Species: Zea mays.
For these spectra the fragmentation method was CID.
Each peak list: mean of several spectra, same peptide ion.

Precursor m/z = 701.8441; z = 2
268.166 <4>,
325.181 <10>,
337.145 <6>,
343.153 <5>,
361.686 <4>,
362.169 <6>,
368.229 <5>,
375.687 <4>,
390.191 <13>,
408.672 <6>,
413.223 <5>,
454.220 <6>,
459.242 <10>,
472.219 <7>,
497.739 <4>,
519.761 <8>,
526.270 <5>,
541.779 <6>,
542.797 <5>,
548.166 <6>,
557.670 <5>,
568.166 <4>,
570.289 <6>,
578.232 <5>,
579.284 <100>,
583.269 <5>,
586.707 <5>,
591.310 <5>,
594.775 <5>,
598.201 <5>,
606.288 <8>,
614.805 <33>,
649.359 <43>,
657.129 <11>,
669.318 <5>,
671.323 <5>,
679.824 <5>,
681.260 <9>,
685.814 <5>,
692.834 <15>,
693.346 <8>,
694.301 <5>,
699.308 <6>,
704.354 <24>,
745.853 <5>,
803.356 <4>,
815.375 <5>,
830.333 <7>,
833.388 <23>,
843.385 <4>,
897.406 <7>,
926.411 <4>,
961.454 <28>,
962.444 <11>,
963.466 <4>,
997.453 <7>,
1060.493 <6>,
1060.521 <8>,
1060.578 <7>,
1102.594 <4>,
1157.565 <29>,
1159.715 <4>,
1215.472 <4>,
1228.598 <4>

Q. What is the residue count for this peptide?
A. Number of residues: 13.

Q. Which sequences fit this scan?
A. SSAPVQENTVENK
Conf.: 0.99

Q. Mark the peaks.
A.
268.166 → internal APV
325.181 → internal PVQ
343.153 → b(4)
390.191 → y(3)
408.672 → y(7)-NH3^2+
454.220 → internal PVQE
472.219 → y(8)-H2O^2+
570.289 → b(6)
579.284 → y(10)^2+
606.288 → y(11)-NH3^2+
614.805 → y(11)^2+
669.318 → internal PVQENT
671.323 → a(7)
692.834 → prec-H2O^2+
693.346 → prec-NH3^2+
699.308 → b(7)
704.354 → y(6)
815.375 → y(7)-H2O
833.388 → y(7)
897.406 → b(9)-NH3
961.454 → y(8)
962.444 → y(8) M+1
1060.521 → y(9)
1157.565 → y(10)
1228.598 → y(11)

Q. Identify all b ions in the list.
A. b4, b6 and b7.